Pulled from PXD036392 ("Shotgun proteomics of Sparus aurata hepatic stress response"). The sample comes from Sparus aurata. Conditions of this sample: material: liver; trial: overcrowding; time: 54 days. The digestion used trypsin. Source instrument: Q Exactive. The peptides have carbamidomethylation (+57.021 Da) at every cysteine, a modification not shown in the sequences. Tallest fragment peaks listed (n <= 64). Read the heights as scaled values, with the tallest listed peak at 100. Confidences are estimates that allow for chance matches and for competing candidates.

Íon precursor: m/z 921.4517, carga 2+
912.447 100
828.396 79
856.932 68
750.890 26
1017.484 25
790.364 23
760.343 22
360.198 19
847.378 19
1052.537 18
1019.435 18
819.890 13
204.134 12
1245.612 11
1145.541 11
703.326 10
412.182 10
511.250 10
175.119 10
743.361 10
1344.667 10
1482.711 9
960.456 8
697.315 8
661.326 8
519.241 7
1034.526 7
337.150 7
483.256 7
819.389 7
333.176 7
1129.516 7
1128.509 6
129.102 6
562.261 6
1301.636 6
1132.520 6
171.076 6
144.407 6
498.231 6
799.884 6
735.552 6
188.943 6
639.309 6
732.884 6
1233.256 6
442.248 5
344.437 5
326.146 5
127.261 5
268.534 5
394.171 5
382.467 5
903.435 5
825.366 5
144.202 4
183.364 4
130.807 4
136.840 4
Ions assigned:
175.12 → y1
360.20 → y3
661.33 → y6
790.36 → y7
1019.44 → y10
1132.52 → y11
1245.61 → y12
1344.67 → y13
750.89 → y14 2+
856.93 → y16 2+
498.23 → b4
1052.54 → b10
1482.71 → b14
799.88 → y15-NH3 2+
1034.53 → b10-H2O
912.45 → prec-H2O 2+
Sequence: EPDRVLIGGDETAEGQR
Match confidence: 99%
Mods: none | Calculated mass: 1840.8915 Da | Mass error: -1.4 ppm | Matched intensity: 46% | Cleavages seen: 10 of 16 | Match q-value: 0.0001 | Protein: UDP-glucose 6-dehydrogenase (UGDH, A0A671TG35) | Residues: 174-190 | Taxon: Sparus aurata | Order not shown by the fragments: P2-D3, G8-D10, T12-E14, G15-Q16